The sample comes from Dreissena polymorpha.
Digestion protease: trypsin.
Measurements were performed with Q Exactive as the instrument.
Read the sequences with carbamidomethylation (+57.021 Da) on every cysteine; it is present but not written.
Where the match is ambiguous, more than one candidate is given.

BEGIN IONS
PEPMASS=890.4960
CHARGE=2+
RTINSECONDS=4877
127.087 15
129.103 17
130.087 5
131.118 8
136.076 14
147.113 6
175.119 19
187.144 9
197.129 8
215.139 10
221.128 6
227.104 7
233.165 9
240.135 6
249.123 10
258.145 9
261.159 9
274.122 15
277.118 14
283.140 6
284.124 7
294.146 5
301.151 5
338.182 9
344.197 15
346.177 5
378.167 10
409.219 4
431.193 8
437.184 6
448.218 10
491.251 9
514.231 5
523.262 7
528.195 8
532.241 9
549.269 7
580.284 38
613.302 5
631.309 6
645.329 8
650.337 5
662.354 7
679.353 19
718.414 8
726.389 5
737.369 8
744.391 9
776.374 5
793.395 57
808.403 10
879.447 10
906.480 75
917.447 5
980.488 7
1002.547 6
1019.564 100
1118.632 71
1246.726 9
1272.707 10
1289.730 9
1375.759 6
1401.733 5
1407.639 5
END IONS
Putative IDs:
1. ITFEK[+43.0058]VILNVGNAYR	0.90
Error: +5.3 ppm
Peak assignments:
1019.564  y9
906.480  y8
1118.632  y10
793.395  y7
580.284  y5
175.119  y1
679.353  y6
344.197  b3-H2O
277.118  internal FE
136.076  Imm-Y
249.123  internal TF
215.139  b2
448.218  internal FEK[+43.0058]
1272.707  y11-NH3
378.167  internal TFE
187.144  a2
1289.730  y11
338.182  y2
491.251  b4
744.391  b6-NH3
197.129  b2-H2O
645.329  b5-NH3
549.269  internal TFEK[+43.0058]
523.262  y4
662.354  b5
221.128  internal TF-CO
283.140  internal EK[+43.0058]-H2O
776.374  y7-NH3
301.151  internal EK[+43.0058]
409.219  y3